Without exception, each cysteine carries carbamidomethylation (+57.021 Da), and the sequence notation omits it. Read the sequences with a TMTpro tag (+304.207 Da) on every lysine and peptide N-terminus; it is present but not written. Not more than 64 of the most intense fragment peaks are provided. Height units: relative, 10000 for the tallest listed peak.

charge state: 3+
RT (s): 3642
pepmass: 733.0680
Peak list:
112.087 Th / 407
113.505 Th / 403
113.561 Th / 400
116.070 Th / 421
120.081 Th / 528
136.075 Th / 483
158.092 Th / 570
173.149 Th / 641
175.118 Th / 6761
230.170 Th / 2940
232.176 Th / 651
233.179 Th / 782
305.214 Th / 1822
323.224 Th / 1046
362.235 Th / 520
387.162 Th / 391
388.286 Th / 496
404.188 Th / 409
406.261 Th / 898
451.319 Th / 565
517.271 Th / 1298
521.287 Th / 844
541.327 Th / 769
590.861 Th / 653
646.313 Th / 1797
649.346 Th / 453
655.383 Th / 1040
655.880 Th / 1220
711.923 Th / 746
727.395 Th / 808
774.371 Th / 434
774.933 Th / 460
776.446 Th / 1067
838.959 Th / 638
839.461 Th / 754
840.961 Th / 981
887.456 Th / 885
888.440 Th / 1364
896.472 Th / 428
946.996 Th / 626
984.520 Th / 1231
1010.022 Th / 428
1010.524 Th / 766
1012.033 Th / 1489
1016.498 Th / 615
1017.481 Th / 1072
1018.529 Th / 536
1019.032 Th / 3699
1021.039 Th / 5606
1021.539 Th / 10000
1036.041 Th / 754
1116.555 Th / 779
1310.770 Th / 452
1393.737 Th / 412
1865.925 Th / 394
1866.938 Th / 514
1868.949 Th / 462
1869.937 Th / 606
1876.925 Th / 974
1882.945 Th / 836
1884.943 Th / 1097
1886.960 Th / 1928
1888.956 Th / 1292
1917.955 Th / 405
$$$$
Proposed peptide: TNEKVELQ(+0.98)ELNDR
Assignment confidence: highly likely
Mods: deamidation on Q8
Monoisotopic mass: 2196.1883 Da
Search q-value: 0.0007
Marked peaks:
ion	m/z
y1	175.12
y3	404.19
y4	517.27
y5	646.31
y7	888.44
y8	1017.48
y9	1116.56
y10 2+	774.93
y12 2+	896.47
b1	406.26
b3	649.35
b4 2+	541.33
b5 2+	590.86
b6 2+	655.38
b7 2+	711.92
b8 2+	776.45
b9 2+	840.96
b12 2+	1012.03
y1-NH3	158.09
y3-NH3	387.16
parent-NH3 3+	727.40
R-NH3 immonium	112.09
intact tag	305.21
b6 2+ 13C	655.88

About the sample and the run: The origin of the sample is Homo sapiens. Protein cleavage by trypsin. Mass spectrometer: Orbitrap Exploris 480. Fragmentation method: HCD.